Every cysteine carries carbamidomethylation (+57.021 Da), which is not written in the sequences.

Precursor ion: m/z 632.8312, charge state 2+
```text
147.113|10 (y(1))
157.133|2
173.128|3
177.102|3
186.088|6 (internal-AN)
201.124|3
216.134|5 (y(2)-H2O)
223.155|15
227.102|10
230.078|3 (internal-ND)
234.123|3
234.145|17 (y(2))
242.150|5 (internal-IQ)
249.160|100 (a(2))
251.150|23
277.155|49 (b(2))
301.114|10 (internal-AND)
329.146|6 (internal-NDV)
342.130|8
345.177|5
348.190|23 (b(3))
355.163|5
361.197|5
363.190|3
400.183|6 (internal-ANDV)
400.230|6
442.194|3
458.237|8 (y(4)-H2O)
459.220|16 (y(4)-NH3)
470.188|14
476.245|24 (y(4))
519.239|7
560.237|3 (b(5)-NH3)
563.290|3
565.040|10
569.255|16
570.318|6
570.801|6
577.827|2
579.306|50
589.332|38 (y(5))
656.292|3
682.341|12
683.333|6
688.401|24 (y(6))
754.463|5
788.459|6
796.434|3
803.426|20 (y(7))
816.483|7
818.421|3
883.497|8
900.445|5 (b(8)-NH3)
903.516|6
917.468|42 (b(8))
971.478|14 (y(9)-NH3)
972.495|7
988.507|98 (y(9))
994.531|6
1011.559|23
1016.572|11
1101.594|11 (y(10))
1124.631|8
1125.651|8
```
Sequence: YLANDVIQNSK, probability 99%
Mods: none
Precursor mass error: +1.5 ppm
Cleavages seen: 10 of 10
Neutral mass: 1263.648 Da
Stretches of unproven order: none

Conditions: The sample is from Homo sapiens. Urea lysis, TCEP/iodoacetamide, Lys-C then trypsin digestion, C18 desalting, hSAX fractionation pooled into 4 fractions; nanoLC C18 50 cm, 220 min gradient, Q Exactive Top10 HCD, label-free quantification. Sample details: strain: NB4; material: cells; medium: RPMI-1640; method: label-free nanoLC-MS/MS, Q Exactive, Top10 HCD. Fragmentation type: HCD.